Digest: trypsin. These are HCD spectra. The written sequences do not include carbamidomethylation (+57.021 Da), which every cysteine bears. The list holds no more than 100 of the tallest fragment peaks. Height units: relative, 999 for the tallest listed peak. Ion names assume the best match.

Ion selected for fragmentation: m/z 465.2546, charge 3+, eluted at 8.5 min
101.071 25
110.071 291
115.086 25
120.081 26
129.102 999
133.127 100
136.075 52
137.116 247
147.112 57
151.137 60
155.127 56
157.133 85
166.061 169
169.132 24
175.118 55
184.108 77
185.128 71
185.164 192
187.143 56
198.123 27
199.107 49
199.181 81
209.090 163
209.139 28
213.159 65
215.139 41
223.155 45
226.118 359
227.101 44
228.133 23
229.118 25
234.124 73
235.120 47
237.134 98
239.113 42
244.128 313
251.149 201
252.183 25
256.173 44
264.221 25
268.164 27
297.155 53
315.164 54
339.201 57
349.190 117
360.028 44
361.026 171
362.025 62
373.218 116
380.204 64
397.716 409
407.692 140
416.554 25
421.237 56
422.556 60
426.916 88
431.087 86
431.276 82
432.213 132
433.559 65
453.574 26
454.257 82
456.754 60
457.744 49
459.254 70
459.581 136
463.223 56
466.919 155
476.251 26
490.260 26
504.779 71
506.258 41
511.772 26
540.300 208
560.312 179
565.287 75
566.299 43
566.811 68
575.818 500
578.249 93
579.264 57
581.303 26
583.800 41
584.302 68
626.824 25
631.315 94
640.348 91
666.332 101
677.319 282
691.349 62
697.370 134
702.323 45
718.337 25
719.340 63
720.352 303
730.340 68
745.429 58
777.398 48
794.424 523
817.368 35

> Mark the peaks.
147.11,y1+ +K
560.31,y4+ +EQR
697.37,y5+ +H
349.19,y5++
794.42,y6+ +P
397.72,y6++
454.26,y7++ +L
504.78,y8++ +T
540.30,y9++ +A
575.82,y10++ +A
244.13,b2+ +DK
315.16,b3+ +A
129.10,y1-H2O+
777.40,y6-NH3+
566.81,y10-H2O++
226.12,b2-H2O+
227.10,b2-NH3+
297.16,b3-H2O+
235.12,b5-H2O++
459.25,parent-H2O+++
459.58,parent-NH3+++
101.07,immonium Q
110.07,immonium H

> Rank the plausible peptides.
DKAATLPHEQRK (0.99)

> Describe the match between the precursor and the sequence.
The calculated m/z comes out at 465.2564, for an error of -3.9 ppm.

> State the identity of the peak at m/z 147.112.
The ion y1+ gives the peak at m/z 147.112; it corresponds to the last residue (K), charge 1+.

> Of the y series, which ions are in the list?
y1, y4, y5, y6, y7, y8, y9 and y10.

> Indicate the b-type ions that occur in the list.
b2 and b3.